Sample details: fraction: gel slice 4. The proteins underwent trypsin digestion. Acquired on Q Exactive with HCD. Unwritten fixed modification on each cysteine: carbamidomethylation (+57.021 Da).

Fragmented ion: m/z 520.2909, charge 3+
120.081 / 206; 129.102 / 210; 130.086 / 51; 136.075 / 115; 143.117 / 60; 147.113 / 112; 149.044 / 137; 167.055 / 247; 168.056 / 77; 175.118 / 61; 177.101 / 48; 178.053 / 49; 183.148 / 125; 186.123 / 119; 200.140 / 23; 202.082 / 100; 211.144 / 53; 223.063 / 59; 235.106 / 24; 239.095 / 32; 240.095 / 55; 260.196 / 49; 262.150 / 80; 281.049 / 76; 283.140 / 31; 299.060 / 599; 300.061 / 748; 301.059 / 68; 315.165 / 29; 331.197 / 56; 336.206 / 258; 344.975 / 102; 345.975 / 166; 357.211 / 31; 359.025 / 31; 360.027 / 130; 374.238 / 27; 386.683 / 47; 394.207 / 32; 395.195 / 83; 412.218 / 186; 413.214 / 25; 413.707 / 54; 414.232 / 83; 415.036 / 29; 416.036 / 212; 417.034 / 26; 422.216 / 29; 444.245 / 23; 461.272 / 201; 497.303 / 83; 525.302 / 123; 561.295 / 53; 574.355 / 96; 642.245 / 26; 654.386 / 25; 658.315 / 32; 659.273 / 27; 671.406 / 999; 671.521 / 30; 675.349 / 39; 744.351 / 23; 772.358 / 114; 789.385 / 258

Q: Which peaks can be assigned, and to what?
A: y_1 +K (147.11) | y_2 +I (260.20) | y_3 +N (374.24) | y_4 +S (461.27) | y_5 +I (574.36) | y_6 +P (671.41) | y_6 2+ (336.21) | b_2 +GK (186.12) | b_4 +ID (414.23) | b_5 +F (561.30) | b_6 +N (675.35) | b_7 +N (789.39) | b_7 2+ (395.20) | y_1-H2O (129.10) | y_1-NH3 (130.09) | y_3-NH3 (357.21) | y_4-NH3 (444.25) | y_6-NH3 (654.39) | b_6-NH3 (658.32) | b_7-NH3 (772.36) | b_7-NH3 2+ (386.68) | internal-ISN (315.17) | internal-PISN (412.22) | internal-PISNI (525.30) | immonium F (120.08)

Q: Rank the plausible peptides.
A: GKIDFNNVPISNIK
ID confidence: secure

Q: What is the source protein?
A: ATP synthase F(1) complex catalytic subunit beta, mitochondrial (atp5f1b, Q55CS9, Dictyostelium discoideum), residues 131 to 144.